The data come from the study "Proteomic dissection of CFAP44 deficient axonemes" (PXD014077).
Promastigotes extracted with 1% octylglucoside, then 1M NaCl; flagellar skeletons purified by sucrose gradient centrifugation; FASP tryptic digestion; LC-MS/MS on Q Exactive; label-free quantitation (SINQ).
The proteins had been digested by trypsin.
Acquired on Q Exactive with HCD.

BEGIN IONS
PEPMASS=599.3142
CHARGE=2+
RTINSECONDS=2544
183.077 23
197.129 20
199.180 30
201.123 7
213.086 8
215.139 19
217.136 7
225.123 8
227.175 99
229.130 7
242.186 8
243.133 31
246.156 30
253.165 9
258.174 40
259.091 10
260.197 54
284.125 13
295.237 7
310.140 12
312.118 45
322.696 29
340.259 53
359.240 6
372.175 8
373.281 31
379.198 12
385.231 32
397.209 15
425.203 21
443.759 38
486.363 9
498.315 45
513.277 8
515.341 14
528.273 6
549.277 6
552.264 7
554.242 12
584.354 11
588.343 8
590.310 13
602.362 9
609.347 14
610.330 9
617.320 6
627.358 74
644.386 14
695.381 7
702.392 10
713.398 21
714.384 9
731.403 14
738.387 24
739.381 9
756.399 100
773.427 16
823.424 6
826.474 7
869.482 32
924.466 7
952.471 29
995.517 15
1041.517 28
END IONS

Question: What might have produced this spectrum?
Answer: (pyro)-QAELEELRAR
Confidence: 99%

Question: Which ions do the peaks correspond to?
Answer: 183.08 b2, 215.14 int(EL-CO), 225.12 int(EL-H2O), 229.13 y2-NH3, 243.13 int(EL), 246.16 y2, 259.09 int(EE), 284.13 a3, 312.12 b3, 322.70 y5²⁺, 372.18 int(ELE), 385.23 y3-NH3, 397.21 a4, 425.20 b4, 443.76 y7²⁺, 498.32 y4-NH3, 515.34 y4, 554.24 b5, 590.31 p-H2O²⁺, 627.36 y5-NH3, 644.39 y5, 756.40 y6-NH3, 773.43 y6, 869.48 y7-NH3, 952.47 b8